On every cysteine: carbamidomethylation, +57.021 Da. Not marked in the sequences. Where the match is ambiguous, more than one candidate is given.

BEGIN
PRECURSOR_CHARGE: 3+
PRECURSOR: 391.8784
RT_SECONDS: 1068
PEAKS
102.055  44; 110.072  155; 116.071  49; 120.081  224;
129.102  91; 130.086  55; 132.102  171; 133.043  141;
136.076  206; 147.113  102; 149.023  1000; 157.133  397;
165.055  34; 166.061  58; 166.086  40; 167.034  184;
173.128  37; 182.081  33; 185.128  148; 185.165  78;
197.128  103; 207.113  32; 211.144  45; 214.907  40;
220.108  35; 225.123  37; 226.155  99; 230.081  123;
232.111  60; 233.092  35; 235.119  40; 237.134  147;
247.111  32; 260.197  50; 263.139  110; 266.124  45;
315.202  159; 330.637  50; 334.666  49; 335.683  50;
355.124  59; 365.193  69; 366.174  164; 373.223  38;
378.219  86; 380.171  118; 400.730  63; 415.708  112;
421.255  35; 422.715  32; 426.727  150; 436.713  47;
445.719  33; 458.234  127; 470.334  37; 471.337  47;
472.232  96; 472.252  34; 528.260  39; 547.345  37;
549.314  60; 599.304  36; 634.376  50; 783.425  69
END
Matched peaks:
Imm-H	110.072
y1	132.102
Imm-C(cam)	133.043
a2	157.133
b2	185.128
b4	421.255
y7++	445.719
b8++	472.232
y4	528.260
b5	549.314
b7	783.425
Call: ALVHQPHCVL
Certainty: high
PTMs: only the fixed ones
Bonds covered: 8 of 9
From protein: Lipoprotein-releasing system ATP-binding protein LolD (lolD, Q5ZT78)
Residues: 159-168
Precursor neutral mass: 1172.613 Da
Termini: one end was not made by the enzyme

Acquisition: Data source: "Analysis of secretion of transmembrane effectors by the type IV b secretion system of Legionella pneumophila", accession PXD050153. The sample derives from Legionella pneumophila. The proteins were cleaved with trypsin. Instrument: Q Exactive, HCD.